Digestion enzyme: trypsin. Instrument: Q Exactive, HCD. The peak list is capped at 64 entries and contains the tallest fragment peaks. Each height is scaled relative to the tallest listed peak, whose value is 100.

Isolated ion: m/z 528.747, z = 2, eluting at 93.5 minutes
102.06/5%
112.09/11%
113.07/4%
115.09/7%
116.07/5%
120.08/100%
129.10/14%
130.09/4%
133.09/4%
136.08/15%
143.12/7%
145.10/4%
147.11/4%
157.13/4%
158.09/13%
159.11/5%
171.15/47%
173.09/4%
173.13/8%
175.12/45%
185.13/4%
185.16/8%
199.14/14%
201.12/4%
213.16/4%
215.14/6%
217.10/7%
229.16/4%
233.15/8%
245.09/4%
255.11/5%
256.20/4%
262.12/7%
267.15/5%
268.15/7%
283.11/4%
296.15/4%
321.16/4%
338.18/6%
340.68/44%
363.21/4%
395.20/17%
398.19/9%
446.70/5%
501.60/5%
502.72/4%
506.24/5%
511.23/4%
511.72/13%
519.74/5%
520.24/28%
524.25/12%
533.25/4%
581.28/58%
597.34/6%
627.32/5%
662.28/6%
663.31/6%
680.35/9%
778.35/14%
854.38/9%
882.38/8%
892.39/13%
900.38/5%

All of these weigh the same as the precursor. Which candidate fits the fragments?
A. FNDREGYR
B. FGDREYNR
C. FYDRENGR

The answer is A, FNDREGYR. Matched b and y ions per candidate: 11 for A, 2 for B and 2 for C.

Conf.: 0.99
Peak labels:
102.06 immonium E
112.09 immonium R-17
120.08 immonium F
136.08 immonium Y
158.09 y1-17
175.12 y1
245.09 b2-17
262.12 b2
321.16 y2-17
338.18 y2
340.68 y5^2+
395.20 y3
398.19 y6^2+
446.70 y7-17^2+
506.24 y4-18
519.74 p-18^2+
520.24 p-17^2+
524.25 y4
533.25 b4
662.28 b5
680.35 y5
778.35 y6-17
854.38 a7
882.38 b7
892.39 y7-17